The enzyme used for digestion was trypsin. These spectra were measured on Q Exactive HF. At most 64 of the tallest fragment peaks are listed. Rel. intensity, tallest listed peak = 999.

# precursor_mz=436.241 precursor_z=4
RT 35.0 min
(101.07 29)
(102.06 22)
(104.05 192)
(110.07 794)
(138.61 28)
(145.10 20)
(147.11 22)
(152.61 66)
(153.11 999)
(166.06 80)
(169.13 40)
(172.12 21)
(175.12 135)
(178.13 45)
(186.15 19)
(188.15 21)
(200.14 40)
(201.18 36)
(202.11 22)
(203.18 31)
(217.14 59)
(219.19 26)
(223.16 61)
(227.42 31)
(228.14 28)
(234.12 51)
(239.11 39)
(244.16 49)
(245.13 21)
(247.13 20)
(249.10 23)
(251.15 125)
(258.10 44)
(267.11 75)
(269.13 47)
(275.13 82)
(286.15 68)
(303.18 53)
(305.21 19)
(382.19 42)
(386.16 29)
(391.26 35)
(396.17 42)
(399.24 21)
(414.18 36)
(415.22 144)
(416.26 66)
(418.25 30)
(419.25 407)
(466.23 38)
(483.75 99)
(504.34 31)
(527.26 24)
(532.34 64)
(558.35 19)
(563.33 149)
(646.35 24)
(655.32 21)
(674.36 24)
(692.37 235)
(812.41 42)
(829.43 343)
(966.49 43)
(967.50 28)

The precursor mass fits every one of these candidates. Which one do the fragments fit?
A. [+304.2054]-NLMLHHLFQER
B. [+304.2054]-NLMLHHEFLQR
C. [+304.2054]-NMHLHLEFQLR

[+304.2054]-NLMLHHEFLQR, choice B. Matching b and y ions: 8 for A, 11 for B and 5 for C.

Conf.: 99%
Labelled peaks: 101.07 = immonium Q; 102.06 = immonium E; 104.05 = immonium M; 110.07 = immonium H; 175.12 = y1; 217.14 = int. LM-28; 223.16 = int. LH-28; 239.11 = int. HE-28; 245.13 = int. LM; 247.13 = int. HH-28; 249.10 = int. HE-18; 251.15 = int. LH; 267.11 = int. HE; 275.13 = int. HH; 286.15 = y2-17; 303.18 = y2; 305.21 = tag ion; 382.19 = int. MLH; 391.26 = a1; 396.17 = int. HEF-18; 399.24 = y3-17; 414.18 = int. HEF; 415.22 = y6^2; 416.26 = y3; 419.25 = b1; 483.75 = y7^2; 504.34 = a2; 527.26 = int. HEFL; 532.34 = b2; 563.33 = y4; 646.35 = b3-17; 674.36 = y5-18; 692.37 = y5; 812.41 = y6-17; 829.43 = y6; 966.49 = y7